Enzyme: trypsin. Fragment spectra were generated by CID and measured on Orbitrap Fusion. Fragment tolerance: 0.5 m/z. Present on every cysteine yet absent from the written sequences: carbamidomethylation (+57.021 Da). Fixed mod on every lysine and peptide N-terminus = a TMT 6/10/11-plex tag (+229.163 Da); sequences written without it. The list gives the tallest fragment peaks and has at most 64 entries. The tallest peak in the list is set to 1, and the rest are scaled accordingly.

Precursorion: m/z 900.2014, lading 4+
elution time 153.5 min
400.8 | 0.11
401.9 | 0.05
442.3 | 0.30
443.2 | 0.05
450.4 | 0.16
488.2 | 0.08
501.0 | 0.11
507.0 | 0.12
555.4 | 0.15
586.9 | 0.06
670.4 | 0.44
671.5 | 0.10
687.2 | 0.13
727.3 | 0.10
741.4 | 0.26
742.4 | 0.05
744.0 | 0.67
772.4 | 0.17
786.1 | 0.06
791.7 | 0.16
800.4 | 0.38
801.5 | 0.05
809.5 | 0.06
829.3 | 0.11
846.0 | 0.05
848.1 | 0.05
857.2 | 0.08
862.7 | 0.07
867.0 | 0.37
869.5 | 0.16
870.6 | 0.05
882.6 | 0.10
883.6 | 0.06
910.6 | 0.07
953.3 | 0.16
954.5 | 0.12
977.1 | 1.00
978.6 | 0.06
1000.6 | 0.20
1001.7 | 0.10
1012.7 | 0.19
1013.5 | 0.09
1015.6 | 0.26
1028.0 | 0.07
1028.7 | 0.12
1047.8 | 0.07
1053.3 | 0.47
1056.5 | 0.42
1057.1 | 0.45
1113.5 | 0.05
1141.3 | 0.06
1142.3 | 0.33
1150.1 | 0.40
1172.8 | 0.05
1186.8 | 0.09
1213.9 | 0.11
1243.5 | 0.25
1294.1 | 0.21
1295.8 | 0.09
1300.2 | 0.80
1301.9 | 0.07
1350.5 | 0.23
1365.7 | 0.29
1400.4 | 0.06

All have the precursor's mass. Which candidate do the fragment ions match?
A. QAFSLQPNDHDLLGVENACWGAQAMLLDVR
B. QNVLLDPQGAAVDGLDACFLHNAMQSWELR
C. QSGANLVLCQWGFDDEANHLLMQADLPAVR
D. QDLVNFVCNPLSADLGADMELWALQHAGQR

Answer: C
Matched b and y ions by option: 5 for A, 1 for B, 21 for C and 2 for D.

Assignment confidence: almost certain
Peak assignments: 442.3 is y4+ | 555.4 is y5+ | 670.4 is y6+ | 741.4 is y7+ | 869.5 is y8+ | 1000.6 is y9+ | 501.0 is y9++ | 1028.0 is y18++ | 1056.5 is y19++ | 1213.9 is y21++ | 809.5 is y21+++ | 1350.5 is y23++ | 800.4 is b6+ | 400.8 is b6++ | 450.4 is b7++ | 1012.7 is b8+ | 507.0 is b8++ | 1172.8 is b9+ | 586.9 is b9++ | 744.0 is b11++ | 846.0 is b13++ | 1186.8 is b19++ | 1243.5 is b20++ | 882.6 is b7-NH3+ | 772.4 is b12++ or a6+ | 443.2 is y4+ iso1 | 671.5 is y6+ iso1 | 742.4 is y7+ iso1 | 801.5 is b6+ iso1 | 870.6 is y8+ iso1 | 883.6 is b7-NH3+ iso1 | 1001.7 is y9+ iso1 | 1013.5 is b8+ iso1